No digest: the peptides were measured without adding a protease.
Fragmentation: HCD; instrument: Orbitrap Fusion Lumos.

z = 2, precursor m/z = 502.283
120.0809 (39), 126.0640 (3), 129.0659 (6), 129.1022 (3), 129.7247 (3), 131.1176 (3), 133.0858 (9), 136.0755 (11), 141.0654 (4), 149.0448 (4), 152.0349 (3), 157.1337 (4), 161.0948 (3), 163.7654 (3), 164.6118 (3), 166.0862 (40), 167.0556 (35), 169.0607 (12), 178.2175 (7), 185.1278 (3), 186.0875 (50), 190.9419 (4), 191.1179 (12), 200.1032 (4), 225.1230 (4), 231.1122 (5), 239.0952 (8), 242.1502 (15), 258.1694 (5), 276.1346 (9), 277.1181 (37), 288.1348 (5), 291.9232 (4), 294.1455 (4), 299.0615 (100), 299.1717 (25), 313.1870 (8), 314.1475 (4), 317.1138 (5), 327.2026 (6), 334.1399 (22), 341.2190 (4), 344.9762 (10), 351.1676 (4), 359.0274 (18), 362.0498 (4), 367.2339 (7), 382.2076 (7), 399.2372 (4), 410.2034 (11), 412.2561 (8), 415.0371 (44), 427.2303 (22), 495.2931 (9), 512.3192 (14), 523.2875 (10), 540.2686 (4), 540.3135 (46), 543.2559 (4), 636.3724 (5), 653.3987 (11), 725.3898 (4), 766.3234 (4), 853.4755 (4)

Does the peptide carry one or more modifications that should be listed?
Negative.

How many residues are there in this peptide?
Its length is 9 residues.

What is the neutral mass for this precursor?
1002.551 Da, where the mass equals 2 times (m/z − 1.00728).

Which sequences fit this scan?
IQANLIGQF (prob. 0.99)

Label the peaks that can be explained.
mz,ion
120.0809,Imm-F
166.0862,y1
225.1230,b2-NH3
242.1502,b2
276.1346,y2-H2O
277.1181,y2-NH3
294.1455,y2
299.1717,ANL internal
313.1870,b3
314.1475,QAN internal
334.1399,y3-NH3
341.2190,NLI internal
351.1676,y3
399.2372,a4
410.2034,b4-NH3
412.2561,ANLI internal
427.2303,b4
512.3192,a5
523.2875,b5-NH3
540.3135,b5
636.3724,b6-NH3
653.3987,b6

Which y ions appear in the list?
y1, y2 and y3.